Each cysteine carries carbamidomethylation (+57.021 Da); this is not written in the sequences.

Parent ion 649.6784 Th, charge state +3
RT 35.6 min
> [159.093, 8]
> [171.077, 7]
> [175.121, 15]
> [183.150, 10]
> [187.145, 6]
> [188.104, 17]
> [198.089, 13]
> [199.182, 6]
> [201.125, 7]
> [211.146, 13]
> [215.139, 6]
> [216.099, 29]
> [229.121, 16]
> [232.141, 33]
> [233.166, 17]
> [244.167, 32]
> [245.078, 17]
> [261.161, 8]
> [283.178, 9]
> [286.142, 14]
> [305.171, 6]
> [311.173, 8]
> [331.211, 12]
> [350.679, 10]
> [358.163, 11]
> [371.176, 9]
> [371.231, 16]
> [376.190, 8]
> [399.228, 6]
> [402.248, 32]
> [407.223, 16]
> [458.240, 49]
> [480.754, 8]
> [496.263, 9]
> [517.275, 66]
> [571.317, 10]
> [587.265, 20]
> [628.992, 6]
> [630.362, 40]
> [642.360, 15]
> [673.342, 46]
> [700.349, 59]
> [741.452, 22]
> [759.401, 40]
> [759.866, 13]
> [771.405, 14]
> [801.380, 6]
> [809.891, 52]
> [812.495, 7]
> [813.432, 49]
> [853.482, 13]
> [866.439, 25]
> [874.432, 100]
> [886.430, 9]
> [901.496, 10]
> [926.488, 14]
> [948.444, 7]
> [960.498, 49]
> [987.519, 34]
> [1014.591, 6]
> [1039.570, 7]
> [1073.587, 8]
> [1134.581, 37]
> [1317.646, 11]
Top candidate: KNSPCIIFIDEIDAVGR
Assignment confidence: very high
Calculated mass: 1945.9931 Da | Precursor mass error: +10.4 ppm | Share of listed intensity explained: 59% | Protein match: ATP-dependent zinc metalloprotease FtsH (ftsH, A0A1I3VY00) | Location: 246-262
Peak labels:
175.121: y1
232.141: y2
331.211: y3
402.248: y4
517.275: y5
630.362: y6
759.401: y7
874.432: y8
987.519: y9
1134.581: y10
587.265: b5
700.349: b6
350.679: b6(2+)
813.432: b7
407.223: b7(2+)
960.498: b8
480.754: b8(2+)
1073.587: b9
1317.646: b11
201.125: int(ID-CO)
229.121: int(ID)
233.166: int(IF-CO)
245.078: int(DE)
261.161: int(IF)
286.142: int(DAV)
358.163: int(IDE)
371.176: int(PCI)
376.190: int(FID)
399.228: int(IDAV)

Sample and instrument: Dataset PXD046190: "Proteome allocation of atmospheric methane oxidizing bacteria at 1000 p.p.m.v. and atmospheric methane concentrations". The study's record names Methylocystis rosea SV97 and Methylocapsa palsarum. The study asks how atmospheric methane-oxidizing bacteria adjust their proteome to grow on air. Filter cultures of three strains (Methylocapsa gorgona MG08, Methylocystis rosea SV97, Methylocapsa palsarum NE2) were grown on air (~1.9 p.p.m.v. CH4) for seven months or on ~1000 p.p.m.v. CH4 in air for two weeks. Their proteomes were compared by label-free LC-MS/MS. Sample details: strain: MG08; material: cells from filter culture. Protease: trypsin. Fragmentation by HCD; spectra measured on Orbitrap Exploris 480.